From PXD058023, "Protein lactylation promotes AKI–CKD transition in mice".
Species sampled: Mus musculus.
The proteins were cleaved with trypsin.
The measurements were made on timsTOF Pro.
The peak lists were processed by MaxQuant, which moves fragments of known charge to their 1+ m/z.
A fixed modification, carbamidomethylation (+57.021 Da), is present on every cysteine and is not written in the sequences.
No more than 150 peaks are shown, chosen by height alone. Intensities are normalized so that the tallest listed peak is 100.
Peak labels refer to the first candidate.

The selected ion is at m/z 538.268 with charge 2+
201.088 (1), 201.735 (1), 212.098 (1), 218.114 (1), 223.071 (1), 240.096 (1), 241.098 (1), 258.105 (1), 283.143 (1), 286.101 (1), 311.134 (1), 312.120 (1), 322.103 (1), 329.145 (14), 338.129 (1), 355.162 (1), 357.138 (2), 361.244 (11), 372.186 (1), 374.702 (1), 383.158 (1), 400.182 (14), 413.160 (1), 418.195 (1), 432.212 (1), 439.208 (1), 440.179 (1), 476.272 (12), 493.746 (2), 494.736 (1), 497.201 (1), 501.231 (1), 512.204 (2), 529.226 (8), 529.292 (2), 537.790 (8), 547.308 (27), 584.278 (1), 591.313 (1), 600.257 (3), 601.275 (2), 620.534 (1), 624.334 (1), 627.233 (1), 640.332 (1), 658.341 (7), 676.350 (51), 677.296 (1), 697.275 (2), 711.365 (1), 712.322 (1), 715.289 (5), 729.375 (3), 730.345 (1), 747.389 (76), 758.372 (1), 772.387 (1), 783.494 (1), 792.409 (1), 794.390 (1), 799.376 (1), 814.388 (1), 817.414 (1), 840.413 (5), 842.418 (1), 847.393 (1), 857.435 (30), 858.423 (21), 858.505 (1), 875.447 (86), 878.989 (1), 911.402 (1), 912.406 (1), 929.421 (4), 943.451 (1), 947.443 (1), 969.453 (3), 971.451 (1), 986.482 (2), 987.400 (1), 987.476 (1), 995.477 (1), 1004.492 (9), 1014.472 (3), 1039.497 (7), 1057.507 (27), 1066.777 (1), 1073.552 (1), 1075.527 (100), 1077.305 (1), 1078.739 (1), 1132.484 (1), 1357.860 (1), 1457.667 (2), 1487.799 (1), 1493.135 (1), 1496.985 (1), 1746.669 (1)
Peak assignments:
- 361.24: y2 +K[hydroxyisobutyryl]K
- 476.27: y3 +D
- 547.31: y4 +A
- 676.35: y5 +E
- 747.39: y6 +A
- 875.45: y7 +Q
- 1004.49: y8 +E
- 201.09: b2 +AE
- 329.15: b3 +Q
- 400.18: b4 +A
- 529.23: b5 +E
- 600.26: b6 +A
- 715.29: b7 +D
- 929.42: b8 +K[hydroxyisobutyryl]
- 529.29: y4-H2O
- 658.34: y5-H2O
- 729.38: y6-H2O
- 857.44: y7-H2O
- 858.42: y7-NH3
- 986.48: y8-H2O
- 493.75: y8-H2O 2+
- 311.13: b3-H2O
- 312.12: b3-NH3
- 383.16: b4-NH3
- 512.20: b5-NH3
- 697.28: b7-H2O
- 911.40: b8-H2O
- 372.19: a4
- 501.23: a5
- 1075.53: parent
Suggested sequence: AEQAEADK[hydroxyisobutyryl]K 0.90
Matched intensity: 85% | Backbone bonds with an ion: 8 of 8 | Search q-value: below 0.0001